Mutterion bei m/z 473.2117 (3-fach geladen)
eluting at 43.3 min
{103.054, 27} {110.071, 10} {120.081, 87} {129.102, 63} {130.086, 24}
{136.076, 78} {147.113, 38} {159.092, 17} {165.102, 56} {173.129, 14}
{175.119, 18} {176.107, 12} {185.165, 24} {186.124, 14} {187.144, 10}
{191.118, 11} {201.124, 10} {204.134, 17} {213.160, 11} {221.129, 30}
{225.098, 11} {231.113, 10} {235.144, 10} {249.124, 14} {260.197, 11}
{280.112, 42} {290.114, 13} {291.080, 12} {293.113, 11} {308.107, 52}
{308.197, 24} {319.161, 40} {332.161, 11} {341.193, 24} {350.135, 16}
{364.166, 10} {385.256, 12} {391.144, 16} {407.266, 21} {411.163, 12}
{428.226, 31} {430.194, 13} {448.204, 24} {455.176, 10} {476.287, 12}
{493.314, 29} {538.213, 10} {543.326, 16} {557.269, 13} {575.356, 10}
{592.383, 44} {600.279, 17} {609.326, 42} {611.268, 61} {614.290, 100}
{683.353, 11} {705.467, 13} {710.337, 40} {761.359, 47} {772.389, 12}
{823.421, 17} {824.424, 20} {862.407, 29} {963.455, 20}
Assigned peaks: 147.11 y1 +K, 204.13 y2 +G, 341.19 y3 +H, 428.23 y4 +S, 557.27 y5 +E, 614.29 y6 +G, 761.36 y7 +F, 862.41 y8 +T, 963.46 y9 +T, 308.11 b2 +FC[+57.0215], 455.18 b3 +F, 129.10 y1-H2O, 130.09 y1-NH3, 186.12 y2-H2O, 538.21 b4-H2O, 280.11 a2, 411.16 int GESH, 110.07 immonium H, 120.08 immonium F
Interpretation: FC[+57.0215]FTTFGESHGK
Confidence: 99%
Molecular formula: C64H88N16O19S
Precursor mass error: +0.0 ppm
Source protein: Chorismate synthase (aroC, A0AA86E0H7)
Organism: Sulfurospirillum multivorans
Residues whose order the peaks leave open: F1-C2

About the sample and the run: Species in the dataset: Sulfurospirillum multivorans and Sulfurospirillum cavolei NBRC 109482. The sample: material: cells; extract: crude extract, short SDS gel cleanup. Protein digestion was performed with trypsin. Peptides were fragmented with HCD and the spectra were recorded on Orbitrap Fusion.